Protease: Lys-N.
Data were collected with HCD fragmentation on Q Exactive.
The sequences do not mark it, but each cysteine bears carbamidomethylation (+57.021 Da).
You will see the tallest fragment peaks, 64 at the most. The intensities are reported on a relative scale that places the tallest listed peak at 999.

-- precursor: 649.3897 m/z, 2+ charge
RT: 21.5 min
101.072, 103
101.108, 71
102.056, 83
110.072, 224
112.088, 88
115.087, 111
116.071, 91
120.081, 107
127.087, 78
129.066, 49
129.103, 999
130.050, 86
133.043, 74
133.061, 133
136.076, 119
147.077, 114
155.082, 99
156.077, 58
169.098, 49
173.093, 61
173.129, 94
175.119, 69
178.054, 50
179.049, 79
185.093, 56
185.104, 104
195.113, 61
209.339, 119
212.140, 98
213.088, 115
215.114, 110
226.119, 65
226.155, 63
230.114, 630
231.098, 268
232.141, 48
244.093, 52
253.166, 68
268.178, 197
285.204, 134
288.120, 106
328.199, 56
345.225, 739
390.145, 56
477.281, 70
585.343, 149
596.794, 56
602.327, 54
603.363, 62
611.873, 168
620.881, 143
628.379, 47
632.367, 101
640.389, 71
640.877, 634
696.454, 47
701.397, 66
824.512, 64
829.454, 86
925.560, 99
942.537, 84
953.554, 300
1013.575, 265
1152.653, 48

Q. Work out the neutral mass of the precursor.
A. The expression (m/z − 1.00728) × 2 evaluates to 1296.765 Da.

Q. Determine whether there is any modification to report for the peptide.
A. No, there is none to report.

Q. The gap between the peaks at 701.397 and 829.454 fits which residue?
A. The match is glutamine (Q): gap 128.057, residue mass 128.059.

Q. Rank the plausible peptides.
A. KRALQVQELRG [99%]

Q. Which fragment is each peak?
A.
  101.072 imm. Q
  101.108 a1
  102.056 imm. E
  112.088 imm. R-NH3
  215.114 y2-NH3
  232.141 y2
  268.178 b2-NH3
  285.204 b2
  328.199 y3-NH3
  345.225 y3
  477.281 b8^2
  585.343 y10^2
  602.327 y5
  603.363 b10-NH3^2
  611.873 b10^2
  640.389 prec-H2O^2
  640.877 prec-NH3^2
  696.454 b6
  701.397 y6
  824.512 b7
  829.454 y7
  925.560 a8
  942.537 y8
  953.554 b8
  1013.575 y9
  1152.653 y10-NH3

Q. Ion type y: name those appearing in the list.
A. y2, y3, y5, y6, y7, y8, y9 and y10.

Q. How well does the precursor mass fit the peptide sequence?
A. Calc. m/z 649.3886, error +1.7 ppm.

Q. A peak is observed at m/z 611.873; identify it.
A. m/z 611.873: b10^2, the first 10 residues (KRALQVQELR), charge 2+.